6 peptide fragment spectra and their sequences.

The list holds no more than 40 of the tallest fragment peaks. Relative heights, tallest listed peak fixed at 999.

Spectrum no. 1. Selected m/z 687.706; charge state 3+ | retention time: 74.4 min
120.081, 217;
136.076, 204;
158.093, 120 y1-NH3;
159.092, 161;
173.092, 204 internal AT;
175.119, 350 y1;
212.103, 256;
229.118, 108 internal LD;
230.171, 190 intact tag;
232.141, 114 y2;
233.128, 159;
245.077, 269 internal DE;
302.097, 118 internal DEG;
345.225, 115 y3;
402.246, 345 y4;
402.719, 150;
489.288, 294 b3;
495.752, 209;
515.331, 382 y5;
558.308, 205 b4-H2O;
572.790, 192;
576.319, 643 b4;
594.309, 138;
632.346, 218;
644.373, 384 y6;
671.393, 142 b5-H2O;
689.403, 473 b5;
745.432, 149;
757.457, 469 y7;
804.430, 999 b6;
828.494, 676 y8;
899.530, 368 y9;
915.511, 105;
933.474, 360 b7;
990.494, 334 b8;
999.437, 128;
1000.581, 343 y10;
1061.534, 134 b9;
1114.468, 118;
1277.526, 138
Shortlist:
- (tmt)-TSASLDEGATAALELGLGR (99%)

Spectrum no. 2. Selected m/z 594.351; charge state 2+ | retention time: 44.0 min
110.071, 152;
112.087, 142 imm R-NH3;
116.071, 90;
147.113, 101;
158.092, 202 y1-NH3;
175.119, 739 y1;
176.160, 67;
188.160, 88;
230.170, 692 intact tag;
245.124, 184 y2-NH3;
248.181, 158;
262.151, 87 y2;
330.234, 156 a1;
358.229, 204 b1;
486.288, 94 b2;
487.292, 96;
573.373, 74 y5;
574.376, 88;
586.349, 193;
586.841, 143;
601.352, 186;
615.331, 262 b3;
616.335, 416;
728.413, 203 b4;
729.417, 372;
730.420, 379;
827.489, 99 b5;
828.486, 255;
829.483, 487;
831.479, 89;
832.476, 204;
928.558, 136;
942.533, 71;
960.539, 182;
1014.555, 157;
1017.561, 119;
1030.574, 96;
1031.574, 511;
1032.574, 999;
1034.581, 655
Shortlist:
- (tmt)-QQEIVVSR (99%)

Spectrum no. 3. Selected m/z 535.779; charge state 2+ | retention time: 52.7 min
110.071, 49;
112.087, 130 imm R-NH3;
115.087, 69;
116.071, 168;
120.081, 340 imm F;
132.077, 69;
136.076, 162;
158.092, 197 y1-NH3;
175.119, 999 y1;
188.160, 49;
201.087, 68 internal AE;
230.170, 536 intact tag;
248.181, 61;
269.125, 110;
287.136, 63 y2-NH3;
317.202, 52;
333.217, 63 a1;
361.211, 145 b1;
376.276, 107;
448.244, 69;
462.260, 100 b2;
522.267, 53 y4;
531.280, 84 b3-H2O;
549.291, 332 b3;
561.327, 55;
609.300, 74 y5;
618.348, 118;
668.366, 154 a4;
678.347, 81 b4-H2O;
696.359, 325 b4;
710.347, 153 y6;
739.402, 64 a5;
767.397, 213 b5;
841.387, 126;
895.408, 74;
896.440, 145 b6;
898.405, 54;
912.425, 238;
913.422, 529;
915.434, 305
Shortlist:
- (tmt)-MTSFAER (99%)

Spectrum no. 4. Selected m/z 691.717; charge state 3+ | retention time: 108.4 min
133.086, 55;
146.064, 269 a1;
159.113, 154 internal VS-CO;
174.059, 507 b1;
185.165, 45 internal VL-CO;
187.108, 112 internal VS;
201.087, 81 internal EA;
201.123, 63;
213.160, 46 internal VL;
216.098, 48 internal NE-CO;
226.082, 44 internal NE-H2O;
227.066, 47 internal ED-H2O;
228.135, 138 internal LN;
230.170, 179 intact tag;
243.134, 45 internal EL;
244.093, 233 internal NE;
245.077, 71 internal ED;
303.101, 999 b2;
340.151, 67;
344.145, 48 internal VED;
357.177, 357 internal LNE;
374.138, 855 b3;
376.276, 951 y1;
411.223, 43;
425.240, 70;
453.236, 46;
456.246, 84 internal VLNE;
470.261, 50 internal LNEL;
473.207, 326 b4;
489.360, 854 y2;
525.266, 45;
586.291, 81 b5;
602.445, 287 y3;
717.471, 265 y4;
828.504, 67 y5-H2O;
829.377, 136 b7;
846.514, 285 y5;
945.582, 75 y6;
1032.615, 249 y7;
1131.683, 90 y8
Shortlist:
- (ac)-MEAVLNELVSVEDLLK(tmt) (99%)

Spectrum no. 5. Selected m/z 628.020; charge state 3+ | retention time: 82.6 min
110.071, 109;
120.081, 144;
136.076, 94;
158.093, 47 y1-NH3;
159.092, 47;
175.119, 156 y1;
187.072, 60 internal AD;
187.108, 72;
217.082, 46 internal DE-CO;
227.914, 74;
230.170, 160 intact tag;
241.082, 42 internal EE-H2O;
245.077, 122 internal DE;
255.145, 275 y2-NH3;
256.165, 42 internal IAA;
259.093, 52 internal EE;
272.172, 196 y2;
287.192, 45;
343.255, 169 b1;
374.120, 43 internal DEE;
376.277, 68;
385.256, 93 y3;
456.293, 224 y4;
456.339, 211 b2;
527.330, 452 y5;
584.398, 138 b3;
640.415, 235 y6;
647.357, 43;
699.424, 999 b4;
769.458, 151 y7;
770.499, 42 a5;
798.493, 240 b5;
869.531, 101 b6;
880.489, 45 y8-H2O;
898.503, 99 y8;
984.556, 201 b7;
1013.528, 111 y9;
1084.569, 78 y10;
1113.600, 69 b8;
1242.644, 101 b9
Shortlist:
- (tmt)-ILQDVADEEIAALPR (99%)

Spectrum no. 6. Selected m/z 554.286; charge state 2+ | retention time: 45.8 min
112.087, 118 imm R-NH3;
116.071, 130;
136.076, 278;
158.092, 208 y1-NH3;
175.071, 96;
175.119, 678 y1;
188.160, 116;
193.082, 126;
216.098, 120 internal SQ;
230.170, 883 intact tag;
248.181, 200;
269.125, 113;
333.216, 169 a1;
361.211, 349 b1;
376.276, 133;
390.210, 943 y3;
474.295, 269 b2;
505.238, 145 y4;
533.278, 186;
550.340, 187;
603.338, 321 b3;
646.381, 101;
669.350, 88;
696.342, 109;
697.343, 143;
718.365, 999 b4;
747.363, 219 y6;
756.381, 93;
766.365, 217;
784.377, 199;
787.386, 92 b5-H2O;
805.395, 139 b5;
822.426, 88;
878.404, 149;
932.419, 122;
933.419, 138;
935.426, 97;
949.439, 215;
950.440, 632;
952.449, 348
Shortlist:
- (tmt)-MLEDSQR (99%)

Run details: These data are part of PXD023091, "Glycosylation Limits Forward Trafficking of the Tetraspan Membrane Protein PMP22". The sample analysed here came from Homo sapiens. The sample: strain: HEK293; material: cell lysate; treatment: anti-myc co-immunoprecipitation (PMP22 bait); extract: anti-myc immunoprecipitate; method: TMT 6-plex, MudPIT LC-MS/MS. The proteins had been digested by trypsin. Fragmentation = HCD.